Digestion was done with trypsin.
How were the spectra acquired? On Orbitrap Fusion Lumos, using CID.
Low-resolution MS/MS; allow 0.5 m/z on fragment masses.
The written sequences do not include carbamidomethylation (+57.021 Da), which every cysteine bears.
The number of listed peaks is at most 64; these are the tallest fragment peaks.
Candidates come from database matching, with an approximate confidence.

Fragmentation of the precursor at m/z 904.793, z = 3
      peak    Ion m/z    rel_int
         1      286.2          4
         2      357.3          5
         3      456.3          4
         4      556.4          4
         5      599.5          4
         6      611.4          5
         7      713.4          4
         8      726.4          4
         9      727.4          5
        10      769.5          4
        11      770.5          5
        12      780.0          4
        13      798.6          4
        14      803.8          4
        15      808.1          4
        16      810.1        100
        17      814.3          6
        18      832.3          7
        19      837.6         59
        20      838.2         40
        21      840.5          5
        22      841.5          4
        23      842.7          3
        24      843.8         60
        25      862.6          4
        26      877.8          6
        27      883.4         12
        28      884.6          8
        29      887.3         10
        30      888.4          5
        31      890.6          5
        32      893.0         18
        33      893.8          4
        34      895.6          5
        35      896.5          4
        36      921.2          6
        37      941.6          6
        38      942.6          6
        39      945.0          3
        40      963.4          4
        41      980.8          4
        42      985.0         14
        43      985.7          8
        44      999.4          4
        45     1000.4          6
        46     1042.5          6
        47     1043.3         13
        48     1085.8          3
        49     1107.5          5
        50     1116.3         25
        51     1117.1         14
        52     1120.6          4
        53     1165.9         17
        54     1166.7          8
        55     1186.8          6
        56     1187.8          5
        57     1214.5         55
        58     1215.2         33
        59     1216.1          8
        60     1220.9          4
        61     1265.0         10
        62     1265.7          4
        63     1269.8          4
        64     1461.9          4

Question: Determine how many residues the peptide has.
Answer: 25 amino acid residues.

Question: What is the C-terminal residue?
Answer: R = arginine.

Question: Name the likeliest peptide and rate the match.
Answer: LATPVFDGATEEEIQGLLDNGRPNR
Match probability: 99%
Lower-ranked matches: -

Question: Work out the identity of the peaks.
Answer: 286.2 = b3, 357.3 = y6^2, 556.4 = y10^2, 611.4 = b6-H2O, 713.4 = y6, 726.4 = b7-H2O, 810.1 = y22^3, 837.6 = y23-H2O^3, 843.8 = y23^3, 921.2 = y16^2, 941.6 = y8, 985.0 = y18^2, 1042.5 = y19^2, 1116.3 = y20^2, 1165.9 = y21^2, 1214.5 = y22^2, 1265.0 = y23^2, 1269.8 = b24^2

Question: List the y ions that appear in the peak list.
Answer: y6, y8, y10, y16, y18, y19, y20, y21, y22 and y23.